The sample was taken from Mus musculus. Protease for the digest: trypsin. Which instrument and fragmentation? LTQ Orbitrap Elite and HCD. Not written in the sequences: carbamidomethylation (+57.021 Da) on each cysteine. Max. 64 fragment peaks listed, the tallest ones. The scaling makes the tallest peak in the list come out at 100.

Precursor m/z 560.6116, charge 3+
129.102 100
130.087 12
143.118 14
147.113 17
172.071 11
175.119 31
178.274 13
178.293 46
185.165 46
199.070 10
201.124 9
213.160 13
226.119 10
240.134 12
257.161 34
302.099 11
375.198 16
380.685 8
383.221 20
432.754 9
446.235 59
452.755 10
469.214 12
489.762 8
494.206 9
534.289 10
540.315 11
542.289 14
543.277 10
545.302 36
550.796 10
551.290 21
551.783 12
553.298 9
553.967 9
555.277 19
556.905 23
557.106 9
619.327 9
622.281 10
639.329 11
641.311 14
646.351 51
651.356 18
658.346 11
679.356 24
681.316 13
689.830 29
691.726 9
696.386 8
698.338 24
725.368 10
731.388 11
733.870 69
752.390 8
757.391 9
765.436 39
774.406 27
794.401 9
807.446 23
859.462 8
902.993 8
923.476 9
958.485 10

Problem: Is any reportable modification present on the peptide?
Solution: No, there is none to report.

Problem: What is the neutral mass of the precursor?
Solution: 1678.813 Da, i.e. (m/z − 1.00728) × 3.

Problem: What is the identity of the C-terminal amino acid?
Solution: Arginine, symbol R.

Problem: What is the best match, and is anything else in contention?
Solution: {"GGGLGGHNQQQTVAAER": "99%"}

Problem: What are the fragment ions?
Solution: 446.235 (y4), 646.351 (y6), 545.302 (y5), 175.119 (y1), 689.830 (y13-NH3(2+)), 774.406 (y7), 698.338 (y13(2+)), 375.198 (y3), 641.311 (y11(2+)), 172.071 (b3)

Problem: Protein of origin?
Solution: Signal peptide peptidase-like 2C (Sppl2c, A2A6C4), residues 227 to 243.